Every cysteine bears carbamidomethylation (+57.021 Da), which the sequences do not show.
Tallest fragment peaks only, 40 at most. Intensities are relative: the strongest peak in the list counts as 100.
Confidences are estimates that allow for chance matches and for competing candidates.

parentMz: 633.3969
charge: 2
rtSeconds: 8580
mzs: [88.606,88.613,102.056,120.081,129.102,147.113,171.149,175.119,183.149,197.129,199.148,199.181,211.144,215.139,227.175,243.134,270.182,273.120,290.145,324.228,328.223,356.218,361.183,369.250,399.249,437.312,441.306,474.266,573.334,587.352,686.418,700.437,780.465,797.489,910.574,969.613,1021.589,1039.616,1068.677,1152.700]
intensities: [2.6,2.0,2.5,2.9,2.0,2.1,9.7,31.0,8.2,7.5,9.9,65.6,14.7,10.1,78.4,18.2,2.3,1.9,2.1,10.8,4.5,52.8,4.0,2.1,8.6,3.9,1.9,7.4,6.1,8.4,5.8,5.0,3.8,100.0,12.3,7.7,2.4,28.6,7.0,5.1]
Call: ILEIPLILADR
Match probability: 99%
Mods: none
Formula: C59H104N14O16
Calculated mass: 1264.7755 Da
Mass error: +3.0 ppm
Intensity explained: 87%
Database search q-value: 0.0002
Protein's organism: Caenorhabditis elegans
Observed mass: 1264.779 Da
Stretches of unproven order: none
Fragment ions: 102.056 is E immonium, 175.119 is y1+, 183.149 is internal IP-CO, 199.181 is a2+, 211.144 is internal IP, 215.139 is internal LE-CO, 227.175 is b2+, 243.134 is internal LE, 273.120 is y2-NH3+, 290.145 is y2+, 324.228 is internal IPL, 328.223 is a3+, 356.218 is b3+, 361.183 is y3+, 399.249 is y7++, 437.312 is internal IPLI, 474.266 is y4+, 587.352 is y5+, 700.437 is y6+, 780.465 is y7-NH3+, 797.489 is y7+, 910.574 is y8+, 1039.616 is y9+, 1152.700 is y10+

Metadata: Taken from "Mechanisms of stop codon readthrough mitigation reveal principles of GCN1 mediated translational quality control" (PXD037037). Species listed for the study: Caenorhabditis elegans and Homo sapiens. Proteolysis: trypsin. Acquisition details: instrument Q Exactive HF, fragmentation HCD.